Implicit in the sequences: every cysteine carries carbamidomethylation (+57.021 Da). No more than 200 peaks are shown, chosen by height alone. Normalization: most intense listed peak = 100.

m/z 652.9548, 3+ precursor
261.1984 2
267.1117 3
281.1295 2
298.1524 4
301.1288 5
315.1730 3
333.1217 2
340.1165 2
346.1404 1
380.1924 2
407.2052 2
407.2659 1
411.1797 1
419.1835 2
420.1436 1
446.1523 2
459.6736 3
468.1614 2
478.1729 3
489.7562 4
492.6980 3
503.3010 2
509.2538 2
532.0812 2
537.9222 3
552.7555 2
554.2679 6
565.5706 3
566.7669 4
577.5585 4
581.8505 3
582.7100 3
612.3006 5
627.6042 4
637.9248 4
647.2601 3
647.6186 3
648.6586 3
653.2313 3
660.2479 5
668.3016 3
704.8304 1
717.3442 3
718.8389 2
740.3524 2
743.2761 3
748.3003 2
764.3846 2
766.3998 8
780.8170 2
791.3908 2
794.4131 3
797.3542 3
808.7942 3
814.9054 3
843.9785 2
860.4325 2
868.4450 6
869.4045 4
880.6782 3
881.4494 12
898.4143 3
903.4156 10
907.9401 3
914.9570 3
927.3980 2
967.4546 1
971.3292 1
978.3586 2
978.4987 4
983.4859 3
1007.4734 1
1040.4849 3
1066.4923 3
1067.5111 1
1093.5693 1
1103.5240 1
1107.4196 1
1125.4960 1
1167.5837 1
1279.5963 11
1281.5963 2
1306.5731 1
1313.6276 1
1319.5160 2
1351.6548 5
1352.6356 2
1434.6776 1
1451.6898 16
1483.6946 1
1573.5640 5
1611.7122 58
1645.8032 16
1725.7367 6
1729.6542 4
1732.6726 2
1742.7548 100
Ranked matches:
1. DVMCTAFHDNEETFLK, likely
Interpreted peaks:
333.1217	int CTA
346.1404	b3+
407.2659	y3+
566.7669	y9++
660.2479	b6-H2O+
717.3442	y12-H2O++
766.3998	y6+
797.3542	y13-H2O++
1279.5963	y10+
1451.6898	y12+
1611.7122	y13+
1725.7367	y14-NH3+
1742.7548	y14+

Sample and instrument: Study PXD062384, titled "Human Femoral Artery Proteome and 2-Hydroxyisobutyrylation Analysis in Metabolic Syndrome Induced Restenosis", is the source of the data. Sample from Homo sapiens. Digestion: trypsin. Measured on timsTOF Pro. Note that fragments of known charge are reported as if singly charged.